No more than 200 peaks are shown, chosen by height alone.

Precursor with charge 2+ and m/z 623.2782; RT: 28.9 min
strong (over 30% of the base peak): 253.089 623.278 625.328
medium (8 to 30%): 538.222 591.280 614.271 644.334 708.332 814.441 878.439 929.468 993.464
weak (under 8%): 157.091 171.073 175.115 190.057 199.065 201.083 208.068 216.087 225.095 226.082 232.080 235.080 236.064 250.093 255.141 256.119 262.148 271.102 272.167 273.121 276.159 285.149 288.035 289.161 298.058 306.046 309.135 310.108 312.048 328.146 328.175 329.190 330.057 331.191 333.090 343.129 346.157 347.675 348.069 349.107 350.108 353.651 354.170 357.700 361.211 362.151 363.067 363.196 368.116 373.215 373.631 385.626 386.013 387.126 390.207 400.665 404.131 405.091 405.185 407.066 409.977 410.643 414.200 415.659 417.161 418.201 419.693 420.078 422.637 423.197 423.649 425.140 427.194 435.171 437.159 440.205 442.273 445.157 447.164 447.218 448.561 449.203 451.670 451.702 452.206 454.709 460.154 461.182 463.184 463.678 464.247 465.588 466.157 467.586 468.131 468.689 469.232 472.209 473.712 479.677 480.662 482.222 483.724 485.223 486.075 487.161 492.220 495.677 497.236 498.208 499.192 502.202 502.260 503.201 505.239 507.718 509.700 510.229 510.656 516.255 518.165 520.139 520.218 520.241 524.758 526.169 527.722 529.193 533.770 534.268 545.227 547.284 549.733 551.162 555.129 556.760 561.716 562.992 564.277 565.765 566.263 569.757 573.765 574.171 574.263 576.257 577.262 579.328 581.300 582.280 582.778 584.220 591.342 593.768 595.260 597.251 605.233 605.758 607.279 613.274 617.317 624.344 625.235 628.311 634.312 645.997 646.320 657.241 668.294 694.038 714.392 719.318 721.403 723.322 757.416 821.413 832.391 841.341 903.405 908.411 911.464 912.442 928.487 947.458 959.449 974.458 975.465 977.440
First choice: DHN[Deamidated]GLPM[Oxidation]TSTR
Probability: 99%
PTMs: deamidation on N3 and oxidation on M7
Molecular formula: C49H80N16O20S
Theoretical neutral mass: 1244.5456 Da
Error: -3.0 ppm
Matched intensity: 43%
Backbone bonds with an ion: 8 of 10
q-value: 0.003
Protein match: Tail tubular protein B (gp34, A9J7C0)
Residues: 720-730
Measured neutral mass: 1244.542 Da
Fragment matches:
| m/z | ion |
|---|---|
| 253.089 | b2 |
| 623.278 | prec++ |
| 929.468 | y9-CH4SO |
| 993.464 | y9 |
| 591.280 | prec-CH4SO++ |
| 644.334 | y6-CH4SO |
| 708.332 | y6 |
| 538.222 | b5 |
| 614.271 | prec-H2O++ |
| 814.441 | y8-CH4SO |
| 878.439 | y8 |
| 225.095 | a2 |
| 368.116 | b3 |
| 425.140 | b4 |
| 565.765 | y10++ |
| 510.229 | a5 |
| 423.197 | HN[Deamidated]GL internal |
| 363.196 | y3 |
| 464.247 | y4 |
| 975.465 | y9-H2O |
| 309.135 | b6-H2O++ |
| 175.115 | y1 |
| 821.413 | y7 |
| 350.108 | b3-H2O |
| 757.416 | y7-CH4SO |
| 556.760 | y10-H2O++ |
| 235.080 | b2-H2O |
| 520.218 | b5-H2O |
| 533.770 | y10-CH4SO++ |
| 346.157 | y6-NH3++ |
| 547.284 | y5-CH4SO |
| 447.218 | y4-NH3 |
| 497.236 | y9++ |

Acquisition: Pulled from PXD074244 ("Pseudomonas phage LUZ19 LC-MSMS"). Sample species: Pseudomonas phage LUZ19. The protease used was trypsin. Note that the instrument was impact II.